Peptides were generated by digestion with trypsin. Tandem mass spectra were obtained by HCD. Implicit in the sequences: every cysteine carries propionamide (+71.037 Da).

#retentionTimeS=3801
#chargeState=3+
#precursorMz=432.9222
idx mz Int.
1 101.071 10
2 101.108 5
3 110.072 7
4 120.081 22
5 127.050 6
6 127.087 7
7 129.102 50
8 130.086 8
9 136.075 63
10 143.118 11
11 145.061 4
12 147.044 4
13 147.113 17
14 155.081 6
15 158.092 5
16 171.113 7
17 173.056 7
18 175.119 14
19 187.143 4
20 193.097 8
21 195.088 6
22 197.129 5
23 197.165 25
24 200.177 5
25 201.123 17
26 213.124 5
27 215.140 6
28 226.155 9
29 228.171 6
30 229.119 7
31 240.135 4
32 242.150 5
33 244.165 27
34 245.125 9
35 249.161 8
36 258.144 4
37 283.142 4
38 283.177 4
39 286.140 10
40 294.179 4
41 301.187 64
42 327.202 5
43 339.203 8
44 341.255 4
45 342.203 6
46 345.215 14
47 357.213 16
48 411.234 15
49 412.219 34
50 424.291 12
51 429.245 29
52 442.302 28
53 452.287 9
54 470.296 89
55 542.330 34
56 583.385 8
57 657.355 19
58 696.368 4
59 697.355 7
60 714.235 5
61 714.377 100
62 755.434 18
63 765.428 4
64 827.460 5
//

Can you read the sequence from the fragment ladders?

The precursor at m/z 432.9222 with charge 3+ has a neutral mass of 1295.745 Da.

From the C-terminus, the y series, with water plus one proton (19.018) as its origin:
y1 147.113: +128.095 = K
y2 244.165: +97.052 = P
y3 301.187: +57.022 = G
y4 429.245: +128.058 = Q
y5 542.330: +113.085 = L/I
y6 657.355: +115.025 = D
y7 714.377: +57.022 = G
y8 827.460: +113.083 = L/I
The whole peptide (MH+) lies 469.29 above the last y ion, matching residues left unassigned

Reading from the N-terminal end, the b series starts at a proton (1.007):
b2 228.171: +227.164 = a mass that would fit K + V
b3 357.213: +129.042 = E
b4 470.296: +113.083 = L/I
b5 583.385: +113.089 = L/I
b7 755.434: +172.049 = a mass that would fit D + G

Together the steps give <227.164>ELLGDLQGPK, with each open stretch written as its mass. Any L could be I.

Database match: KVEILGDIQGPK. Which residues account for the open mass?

- KV: calculated 227.163, observed 227.164
Calculated mass 1295.745 Da; observed 1295.745 Da.

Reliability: 0.99
Peak assignments: imm. Q at 101.07; a1+ at 101.11; int(GP-CO) at 127.09; y1-H2O+ at 129.10; y1-NH3+ at 130.09; int(LG-CO) at 143.12; int(GD-CO) at 145.06; y1+ at 147.11; int(GP) at 155.08; int(LG) at 171.11; int(GD) at 173.06; a2+ at 200.18; int(VE-CO) at 201.12; y2-H2O+ at 226.16; b2+ at 228.17; int(VE) at 229.12; int(IQ) at 242.15; y2+ at 244.17; int(QGP) at 283.14; y3-H2O+ at 283.18; int(LGD) at 286.14; y3+ at 301.19; b3-H2O+ at 339.20; int(VEI) at 342.20; b3+ at 357.21; y4-H2O+ at 411.23; y4-NH3+ at 412.22; y4+ at 429.25; a4+ at 442.30; b4-H2O+ at 452.29; b4+ at 470.30; y5+ at 542.33; b5+ at 583.39; y6+ at 657.36; y7-H2O+ at 696.37; y7-NH3+ at 697.36; y7+ at 714.38; b7+ at 755.43; y8+ at 827.46